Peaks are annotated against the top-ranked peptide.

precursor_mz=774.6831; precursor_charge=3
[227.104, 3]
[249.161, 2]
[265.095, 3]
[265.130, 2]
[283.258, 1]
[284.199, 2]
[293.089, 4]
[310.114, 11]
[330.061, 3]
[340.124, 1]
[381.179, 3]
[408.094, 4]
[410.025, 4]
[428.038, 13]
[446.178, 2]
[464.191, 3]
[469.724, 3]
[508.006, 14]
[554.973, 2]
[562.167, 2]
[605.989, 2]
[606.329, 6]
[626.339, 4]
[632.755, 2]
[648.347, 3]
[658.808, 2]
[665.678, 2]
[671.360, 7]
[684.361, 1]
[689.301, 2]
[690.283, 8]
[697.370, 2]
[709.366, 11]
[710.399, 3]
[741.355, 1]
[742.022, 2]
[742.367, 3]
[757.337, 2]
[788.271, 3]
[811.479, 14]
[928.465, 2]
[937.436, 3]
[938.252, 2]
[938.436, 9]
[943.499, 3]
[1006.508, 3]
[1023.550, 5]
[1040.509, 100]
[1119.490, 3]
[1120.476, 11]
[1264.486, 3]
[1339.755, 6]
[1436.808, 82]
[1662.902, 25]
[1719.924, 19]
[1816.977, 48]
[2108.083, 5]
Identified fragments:
- int PE, 227.104
- int PGPE, 381.179
- b5-H3PO4, 408.094
- b7-H3PO4, 562.167
- int PPGR(+6)PD, 626.339
- y13-NH3²⁺, 710.399
- precursor-H3PO4³⁺, 742.022
- y7, 811.479
- y18-H3PO4²⁺, 943.499
- y9, 1023.550
- y12, 1339.755
- y13, 1436.808
- y15, 1662.902
- y16, 1719.924
- y17, 1816.977
Possible identities:
  GGS(ph)GS(ph)PGPEPPGR(+6)PDGPSLLYR(+6) - good
Molecular formula: C81[13C]12H146N28O37P2; Calculated mass: 2321.0281 Da; Precursor error: -0.3 ppm; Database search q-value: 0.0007; Protein: Hypermethylated in cancer 1 protein (HIC1, Q14526); Protein positions: 309-330; Measured neutral mass: 2321.027 Da

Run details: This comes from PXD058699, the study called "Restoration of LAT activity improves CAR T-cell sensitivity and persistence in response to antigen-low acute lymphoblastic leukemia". The origin of the sample is Homo sapiens. Proteolysis: trypsin. The mass spectrometer used for acquisition was Q Exactive HF-X. Fragments with a clear isotope pattern were recalculated as singly charged ions.